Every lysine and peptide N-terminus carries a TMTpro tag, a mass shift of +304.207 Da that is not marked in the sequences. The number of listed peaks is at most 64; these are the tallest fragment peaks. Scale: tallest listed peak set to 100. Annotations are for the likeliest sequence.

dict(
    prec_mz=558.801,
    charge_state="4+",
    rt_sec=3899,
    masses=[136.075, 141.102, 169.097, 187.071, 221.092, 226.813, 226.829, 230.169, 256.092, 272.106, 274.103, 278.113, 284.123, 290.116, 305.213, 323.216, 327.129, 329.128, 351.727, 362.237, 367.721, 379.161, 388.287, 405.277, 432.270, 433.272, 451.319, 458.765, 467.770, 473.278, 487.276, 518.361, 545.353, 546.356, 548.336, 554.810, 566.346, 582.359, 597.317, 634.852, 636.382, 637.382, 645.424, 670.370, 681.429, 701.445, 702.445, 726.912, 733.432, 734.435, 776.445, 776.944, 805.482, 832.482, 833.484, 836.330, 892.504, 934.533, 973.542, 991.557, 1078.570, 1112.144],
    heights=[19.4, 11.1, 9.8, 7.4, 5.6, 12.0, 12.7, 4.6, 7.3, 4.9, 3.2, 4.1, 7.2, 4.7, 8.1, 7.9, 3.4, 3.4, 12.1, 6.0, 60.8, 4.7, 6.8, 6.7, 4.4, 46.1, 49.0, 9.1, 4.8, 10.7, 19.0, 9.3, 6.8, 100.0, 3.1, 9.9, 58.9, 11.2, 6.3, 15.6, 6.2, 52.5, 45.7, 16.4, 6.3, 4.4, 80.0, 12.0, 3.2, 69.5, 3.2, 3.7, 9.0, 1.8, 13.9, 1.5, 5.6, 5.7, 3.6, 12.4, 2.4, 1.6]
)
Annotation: 136.075 -> immonium Y, 141.102 -> int(AP-CO), 169.097 -> int(AP), 187.071 -> int(GE), 221.092 -> int(GY), 256.092 -> int(GES-H2O), 272.106 -> int(GMT-H2O), 274.103 -> int(GES), 278.113 -> int(GYG), 284.123 -> int(PAD), 290.116 -> int(GMT), 305.213 -> whole tag, 362.237 -> b1, 367.721 -> y4²⁺, 379.161 -> int(TGYG), 405.277 -> a2, 433.272 -> b2, 451.319 -> y1, 518.361 -> a3, 546.356 -> b3, 548.336 -> y2-H2O, 566.346 -> y2, 637.382 -> y3, 645.424 -> b4, 702.445 -> b5, 734.435 -> y4, 833.484 -> b6, 892.504 -> y6, 934.533 -> b7, 973.542 -> b8-H2O, 991.557 -> b8, 1078.570 -> y8
Candidate sequences: {"GAIVGMTGYGESAPADK": 0.99}
Modified residues: only the fixed ones
Chemical formula: C85[13C]14H160N20[15N]4O31S
Theoretical neutral mass: 2231.1753 Da
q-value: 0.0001
Precursor neutral mass: 2231.175 Da

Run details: The digesting enzyme was trypsin. Mass spectrometer used: Orbitrap Fusion Lumos.